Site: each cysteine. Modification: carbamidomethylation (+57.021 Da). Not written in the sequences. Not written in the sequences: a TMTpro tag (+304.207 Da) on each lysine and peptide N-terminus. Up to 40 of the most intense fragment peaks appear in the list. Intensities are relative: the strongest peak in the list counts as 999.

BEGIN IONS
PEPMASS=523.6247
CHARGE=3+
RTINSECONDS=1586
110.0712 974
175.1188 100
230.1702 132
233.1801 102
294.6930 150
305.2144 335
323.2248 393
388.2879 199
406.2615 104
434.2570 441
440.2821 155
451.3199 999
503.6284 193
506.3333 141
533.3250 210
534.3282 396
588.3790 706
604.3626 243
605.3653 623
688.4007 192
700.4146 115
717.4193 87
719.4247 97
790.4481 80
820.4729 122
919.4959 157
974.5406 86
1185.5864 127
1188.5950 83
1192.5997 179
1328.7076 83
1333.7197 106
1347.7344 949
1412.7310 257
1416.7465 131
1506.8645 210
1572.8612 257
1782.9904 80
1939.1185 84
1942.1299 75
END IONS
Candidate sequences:
#1 EVAM[Oxidation]TEHK (high, 99%)
Calculated mass: 1567.8525 Da
Precursor error: -0.2 ppm
Explained intensity: 42%
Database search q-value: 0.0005
Protein: Sodium/potassium-transporting ATPase subunit alpha-3 (Atp1a3, P06687)
Protein positions: 28-35
Taxon: Rattus norvegicus
Measured neutral mass: 1567.852 Da
Stretches of unproven order: M4-T5
Identified fragments:
110.07,imm(H)
294.69,y2++
305.21,intact tag
406.26,a1+
434.26,b1+
451.32,y1+
533.33,b2+
588.38,y2+
604.36,b3+
717.42,y3+

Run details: Species of origin: Rattus norvegicus. Cleavage enzyme: trypsin. MS used: Q Exactive HF.